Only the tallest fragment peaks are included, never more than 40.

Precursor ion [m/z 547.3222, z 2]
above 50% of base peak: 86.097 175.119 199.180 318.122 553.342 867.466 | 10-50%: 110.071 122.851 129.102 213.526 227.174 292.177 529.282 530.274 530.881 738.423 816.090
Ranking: {"LIEGQPLPAR": "90%"}
Error: +0.6 ppm
Matched intensity: 61%
Source protein: Uncharacterized protein (NMQ05_06765, A0ACD4BA51)
Residues: 19-28
Measured neutral mass: 1092.630 Da
Stretches of unproven order: G4-Q5, P6-A9
Fragment assignments: 175.119 [y1], 553.342 [y5], 738.423 [y7], 867.466 [y8], 227.174 [b2], 199.180 [a2], 86.097 [Imm-L/I]

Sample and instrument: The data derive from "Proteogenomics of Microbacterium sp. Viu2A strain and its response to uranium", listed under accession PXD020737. Sample origin: Microbacterium sp. Sample details: strain: Viu2A. For digestion, trypsin was used. Instrument for these spectra: Q Exactive HF.